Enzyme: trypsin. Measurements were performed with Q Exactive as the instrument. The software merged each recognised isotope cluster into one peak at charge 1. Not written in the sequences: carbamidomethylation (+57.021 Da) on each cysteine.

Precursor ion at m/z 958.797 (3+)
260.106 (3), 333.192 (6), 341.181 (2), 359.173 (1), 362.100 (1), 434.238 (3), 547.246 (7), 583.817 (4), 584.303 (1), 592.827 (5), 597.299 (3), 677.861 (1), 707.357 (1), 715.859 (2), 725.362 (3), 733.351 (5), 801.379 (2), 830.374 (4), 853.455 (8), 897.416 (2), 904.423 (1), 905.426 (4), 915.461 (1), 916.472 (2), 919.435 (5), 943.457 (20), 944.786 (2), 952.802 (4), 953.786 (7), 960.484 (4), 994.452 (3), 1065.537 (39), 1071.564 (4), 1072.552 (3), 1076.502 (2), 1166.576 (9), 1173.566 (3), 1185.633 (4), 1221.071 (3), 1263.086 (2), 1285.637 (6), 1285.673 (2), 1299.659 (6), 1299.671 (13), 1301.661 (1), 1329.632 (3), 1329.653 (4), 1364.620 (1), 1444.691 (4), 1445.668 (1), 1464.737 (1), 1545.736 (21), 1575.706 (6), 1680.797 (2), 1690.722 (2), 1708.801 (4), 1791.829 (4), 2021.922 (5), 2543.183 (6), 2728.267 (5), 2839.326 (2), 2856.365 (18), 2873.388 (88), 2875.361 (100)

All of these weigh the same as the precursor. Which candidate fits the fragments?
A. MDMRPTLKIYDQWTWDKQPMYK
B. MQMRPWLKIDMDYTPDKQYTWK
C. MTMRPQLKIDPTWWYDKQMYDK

Candidate B. Matching the b and y ions to the spectrum gives 2 for A, 26 for B and 3 for C.

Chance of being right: 0.99
Peak assignments: 260.106: b2+, 333.192: y2+, 341.181: int PDK, 362.100: int DMD, 434.238: y3+, 547.246: b4+, 583.817: b9-H2O++, 584.303: b9-NH3++, 592.827: b9++, 597.299: y4+, 707.357: y5-H2O+, 715.859: b11++, 725.362: y5+, 733.351: int PDKQYT, 830.374: b6+, 853.455: y6+, 905.426: b14++, 943.457: b7+, 952.802: p-H2O+++, 1065.537: y8+, 1071.564: b8+, 1166.576: y9+, 1221.071: b19++, 1263.086: b20-NH3++, 1299.671: b10+, 1329.653: y10+, 1364.620: b21++, 1444.691: y11+, 1545.736: b12+, 1575.706: y12+, 1680.797: a13+, 1690.722: y13+, 1708.801: b13+, 1791.829: b14-H2O+, 2021.922: b16+, 2728.267: b21+